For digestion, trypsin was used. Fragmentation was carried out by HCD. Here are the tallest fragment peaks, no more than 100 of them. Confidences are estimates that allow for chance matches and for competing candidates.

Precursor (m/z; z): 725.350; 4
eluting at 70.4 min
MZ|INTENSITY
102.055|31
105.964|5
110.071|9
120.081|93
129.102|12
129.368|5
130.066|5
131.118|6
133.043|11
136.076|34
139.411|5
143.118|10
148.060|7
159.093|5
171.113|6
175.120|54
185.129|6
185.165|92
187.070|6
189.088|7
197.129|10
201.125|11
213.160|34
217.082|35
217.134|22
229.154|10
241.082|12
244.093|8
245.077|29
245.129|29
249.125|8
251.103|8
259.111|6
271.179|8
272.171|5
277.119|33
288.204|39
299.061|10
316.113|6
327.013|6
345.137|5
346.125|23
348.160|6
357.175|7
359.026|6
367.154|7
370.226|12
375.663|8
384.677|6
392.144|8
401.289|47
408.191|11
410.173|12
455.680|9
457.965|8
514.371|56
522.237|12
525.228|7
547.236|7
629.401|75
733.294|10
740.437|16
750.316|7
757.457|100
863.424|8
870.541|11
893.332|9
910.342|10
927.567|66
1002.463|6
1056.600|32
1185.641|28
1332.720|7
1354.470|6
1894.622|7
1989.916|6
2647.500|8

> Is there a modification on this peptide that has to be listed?
Yes, specifically carbamidomethylation on C10.

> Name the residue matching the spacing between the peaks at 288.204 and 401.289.
The spacing of 113.085 matches leucine or isoleucine (L/I), whose residue mass is 113.084.

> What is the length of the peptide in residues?
Its length is 25 residues.

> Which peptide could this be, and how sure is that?
IVPFYNGGNC(+57.02)VTDEFEEGIQDIILR, probability 90%

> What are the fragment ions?
757.457 -> y6 | 120.081 -> Imm-F | 185.165 -> a2 | 629.401 -> y5 | 927.567 -> y8 | 514.371 -> y4 | 175.120 -> y1 | 401.289 -> y3 | 288.204 -> y2 | 217.082 -> int. TD | 136.076 -> Imm-Y | 213.160 -> b2 | 277.119 -> int. EF | 1056.600 -> y9 | 102.055 -> Imm-E | 245.077 -> int. DE | 245.129 -> int. PF | 1185.641 -> y10 | 346.125 -> int. TDE | 217.134 -> int. PF-CO | 740.437 -> y6-NH3 | 522.237 -> int. PFYN | 370.226 -> y6-H2O^2 | 201.125 -> int. VT | 870.541 -> y7 | 133.043 -> Imm-C(cam) | 408.191 -> int. PFY | 143.118 -> int. GI-CO | 197.129 -> int. VP | 244.093 -> int. QD | 249.125 -> int. EF-CO | 271.179 -> y2-NH3 | 392.144 -> int. DEF | 1332.720 -> y11 | 189.088 -> int. TD-CO | 357.175 -> int. IQD | 171.113 -> int. GI | 187.070 -> int. EG | 316.113 -> int. EEG

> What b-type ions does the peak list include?
b2.

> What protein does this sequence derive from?
BAG family molecular chaperone regulator 5 (BAG5, Q9UL15), residues 109 to 133.

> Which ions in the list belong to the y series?
y1, y2, y3, y4, y5, y6, y7, y8, y9, y10 and y11.

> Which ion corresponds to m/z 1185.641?
The ion observed at m/z 1185.641 is y10. It represents the last 10 residues (EEGIQDIILR), charge 1+.